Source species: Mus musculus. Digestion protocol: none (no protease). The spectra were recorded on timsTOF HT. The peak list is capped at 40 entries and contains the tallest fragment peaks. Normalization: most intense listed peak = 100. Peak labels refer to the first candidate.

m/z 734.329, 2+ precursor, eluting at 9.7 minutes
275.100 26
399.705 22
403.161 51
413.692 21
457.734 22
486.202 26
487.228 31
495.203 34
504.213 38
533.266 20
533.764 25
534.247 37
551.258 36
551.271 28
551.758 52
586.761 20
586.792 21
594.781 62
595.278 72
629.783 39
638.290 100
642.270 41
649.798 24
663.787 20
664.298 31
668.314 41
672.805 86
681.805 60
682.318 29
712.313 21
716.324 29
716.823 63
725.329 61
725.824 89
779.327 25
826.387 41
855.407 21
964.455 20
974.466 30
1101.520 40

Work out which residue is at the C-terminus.
Serine, S.

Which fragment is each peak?
495.203 is y5; 642.270 is y6; 779.327 is y7; 964.455 is y9; 275.100 is b2; 403.161 is b4; 504.213 is b5; 826.387 is b8; 413.692 is b8++; 487.228 is b9++; 1101.520 is b10; 551.258 is b10++; 594.781 is b11++; 638.290 is b12++; 681.805 is b13++; 486.202 is b5-H2O; 629.783 is b12-NH3++; 672.805 is b13-H2O++; 725.329 is prec-H2O++; 725.824 is prec-NH3++; 595.278 is b11++ isotope

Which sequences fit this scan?
(-17.03)-QYGATKGHFQSSSS
How sure: almost certain, 99%

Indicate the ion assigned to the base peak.
At m/z 638.290: b12++, corresponding to the first 12 residues (QYGATKGHFQSS), charge 2+.

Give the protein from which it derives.
Svs2 protein (Semg1, Q3B802), residues 23 to 36 (not unique: other genes encoding it, 1).

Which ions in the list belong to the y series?
y5, y6, y7 and y9.